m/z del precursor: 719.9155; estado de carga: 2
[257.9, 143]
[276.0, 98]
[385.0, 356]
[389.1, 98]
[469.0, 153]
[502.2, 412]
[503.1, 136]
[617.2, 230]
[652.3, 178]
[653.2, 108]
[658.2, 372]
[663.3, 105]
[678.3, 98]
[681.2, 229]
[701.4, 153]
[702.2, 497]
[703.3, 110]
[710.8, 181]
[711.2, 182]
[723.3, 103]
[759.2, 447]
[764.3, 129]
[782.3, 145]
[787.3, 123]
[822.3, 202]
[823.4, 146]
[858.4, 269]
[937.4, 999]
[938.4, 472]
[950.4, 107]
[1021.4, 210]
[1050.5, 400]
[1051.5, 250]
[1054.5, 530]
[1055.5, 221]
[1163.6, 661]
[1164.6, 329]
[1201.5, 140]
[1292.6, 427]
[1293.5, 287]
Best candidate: IRDPAVAVDLIEK - almost certain, 99%
Mods: none
Monoisotopic mass: 1437.8191 Da
Mass error: -1.9 ppm
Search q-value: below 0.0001
Measured neutral mass: 1437.816 Da
Stretches of unproven order: R2-D3, P4-V6
What each peak is:
y2+	276.0
y3+	389.1
y4+	502.2
y5+	617.2
y7+	787.3
y10+	1054.5
y12++	663.3
b3+	385.0
b6+	652.3
b7+	723.3
b8+	822.3
b9+	937.4
b10+	1050.5
b11+	1163.6
b12+	1292.6
parent-H2O++	710.8
y4+ isotope	503.1
b9+ isotope	938.4
b10+ isotope	1051.5
y10+ isotope	1055.5
b11+ isotope	1164.6
b12+ isotope	1293.5

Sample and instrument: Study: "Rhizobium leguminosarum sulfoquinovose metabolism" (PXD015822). The specimen is from Rhizobium cf. leguminosarum. The sample: material: whole cell lysate; treatment: sulfoquinovose. The protease here was trypsin. Note that the data were acquired on LTQ Orbitrap Elite with CID fragmentation. The fragment scans are low resolution (about ±0.5 m/z).